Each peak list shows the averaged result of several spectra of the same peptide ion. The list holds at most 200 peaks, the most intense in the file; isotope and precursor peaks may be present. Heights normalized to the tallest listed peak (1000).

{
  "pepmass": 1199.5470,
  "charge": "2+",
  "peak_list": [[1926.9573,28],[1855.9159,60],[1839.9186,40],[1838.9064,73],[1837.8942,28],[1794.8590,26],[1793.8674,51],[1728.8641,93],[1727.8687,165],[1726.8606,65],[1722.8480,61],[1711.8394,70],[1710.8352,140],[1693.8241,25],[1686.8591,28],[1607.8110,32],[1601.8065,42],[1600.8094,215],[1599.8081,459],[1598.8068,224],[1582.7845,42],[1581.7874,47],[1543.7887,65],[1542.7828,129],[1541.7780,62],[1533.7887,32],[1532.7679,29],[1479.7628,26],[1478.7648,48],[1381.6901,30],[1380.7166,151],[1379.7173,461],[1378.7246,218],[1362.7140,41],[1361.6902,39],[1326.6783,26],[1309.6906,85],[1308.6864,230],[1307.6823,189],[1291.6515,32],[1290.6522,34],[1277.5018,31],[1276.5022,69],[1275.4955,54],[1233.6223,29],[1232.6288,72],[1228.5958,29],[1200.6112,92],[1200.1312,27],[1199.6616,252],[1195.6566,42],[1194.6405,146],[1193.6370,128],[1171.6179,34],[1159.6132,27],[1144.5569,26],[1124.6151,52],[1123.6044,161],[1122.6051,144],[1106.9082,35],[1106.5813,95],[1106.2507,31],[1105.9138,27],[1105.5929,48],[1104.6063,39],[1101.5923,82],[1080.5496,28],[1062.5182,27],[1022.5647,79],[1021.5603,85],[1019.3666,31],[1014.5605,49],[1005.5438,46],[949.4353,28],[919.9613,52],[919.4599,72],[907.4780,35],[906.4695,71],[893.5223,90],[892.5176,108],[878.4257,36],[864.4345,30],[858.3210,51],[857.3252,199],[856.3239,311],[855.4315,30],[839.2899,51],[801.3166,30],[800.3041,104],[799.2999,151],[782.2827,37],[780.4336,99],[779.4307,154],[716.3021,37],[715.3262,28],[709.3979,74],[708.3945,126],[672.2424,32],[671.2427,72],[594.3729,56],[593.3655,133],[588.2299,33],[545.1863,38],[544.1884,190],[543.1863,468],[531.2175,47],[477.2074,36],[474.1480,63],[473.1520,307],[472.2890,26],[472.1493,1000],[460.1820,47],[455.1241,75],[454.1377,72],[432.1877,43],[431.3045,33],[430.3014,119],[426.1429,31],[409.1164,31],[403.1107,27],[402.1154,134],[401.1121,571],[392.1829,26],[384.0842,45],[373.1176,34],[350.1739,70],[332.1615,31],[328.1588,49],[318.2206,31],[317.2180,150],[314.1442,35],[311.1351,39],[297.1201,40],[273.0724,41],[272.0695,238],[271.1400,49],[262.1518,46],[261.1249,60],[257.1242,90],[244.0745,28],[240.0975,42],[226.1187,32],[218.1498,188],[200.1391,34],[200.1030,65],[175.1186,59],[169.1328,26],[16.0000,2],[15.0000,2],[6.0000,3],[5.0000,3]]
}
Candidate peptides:
#1 C[Pyro-carbamidomethyl]QEAAQQGYAN[Deamidated]ATELADYLVAK, 0.99
Mods: cyclised carbamidomethylation on C1 and deamidation on N11 | Monoisotopic mass: 2397.0795 Da | Share of listed intensity explained: 76% | Bond coverage: 19 of 21 | Order not shown by the fragments: C1-Q2, A21-K22
Peak assignments:
* 200.1030 = int AQ
* 200.1391 = y2-H2O
* 218.1498 = y2
* 244.0745 = a2
* 257.1242 = int QQ
* 271.1400 = int AAQ
* 272.0695 = b2
* 273.0724 = b2 isotope
* 314.1442 = int QQG
* 317.2180 = y3
* 318.2206 = y3 isotope
* 328.1588 = int AQQ
* 373.1176 = a3
* 384.0842 = b3-NH3
* 392.1829 = int DYL
* 401.1121 = b3
* 402.1154 = b3 isotope
* 430.3014 = y4
* 431.3045 = y4 isotope
* 454.1377 = b4-H2O
* 455.1241 = b4-NH3
* 472.1493 = b4
* 473.1520 = b4 isotope
* 474.1480 = b4 2nd isotope
* 477.2074 = int QQGY
* 543.1863 = b5
* 544.1884 = b5 isotope
* 545.1863 = b5 2nd isotope
* 593.3655 = y5
* 594.3729 = y5 isotope
* 671.2427 = b6
* 672.2424 = b6 isotope
* 708.3945 = y6
* 709.3979 = y6 isotope
* 779.4307 = y7
* 780.4336 = y7 isotope
* 782.2827 = b7-NH3
* 799.2999 = b7
* 800.3041 = b7 isotope
* 801.3166 = b7 2nd isotope
* 839.2899 = b8-NH3
* 855.4315 = y16-H2O++
* 856.3239 = b8
* 857.3252 = b8 isotope
* 858.3210 = b8 2nd isotope
* 864.4345 = y16++
* 892.5176 = y8
* 893.5223 = y8 isotope
* 919.4599 = y17-H2O++
* 919.9613 = y17-H2O++ isotope
* 1021.5603 = y9
* 1022.5647 = y9 isotope
* 1104.6063 = y10-H2O
* 1105.5929 = y10-NH3
* 1122.6051 = y10
* 1123.6044 = y10 isotope
* 1124.6151 = y10 2nd isotope
* 1193.6370 = y11
* 1194.6405 = y11 isotope
* 1195.6566 = y11 2nd isotope
* 1276.5022 = b12
* 1277.5018 = b12 isotope
* 1290.6522 = y12-H2O
* 1291.6515 = y12-H2O isotope
* 1308.6864 = y12
* 1309.6906 = y12 isotope
* 1361.6902 = y13-H2O
* 1362.7140 = y13-H2O isotope
* 1379.7173 = y13
* 1380.7166 = y13 isotope
* 1542.7828 = y14
* 1543.7887 = y14 isotope
* 1581.7874 = y15-H2O
* 1582.7845 = y15-H2O isotope
* 1599.8081 = y15
* 1600.8094 = y15 isotope
* 1601.8065 = y15 2nd isotope
* 1710.8352 = y16-NH3
* 1711.8394 = y16-NH3 isotope
* 1727.8687 = y16
* 1728.8641 = y16 isotope
* 1837.8942 = y17-H2O
* 1838.9064 = y17-NH3
* 1839.9186 = y17-NH3 isotope
* 1855.9159 = y17
* 1926.9573 = y18

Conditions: Sample source (organism): Escherichia coli. Fragment ions were generated by HCD.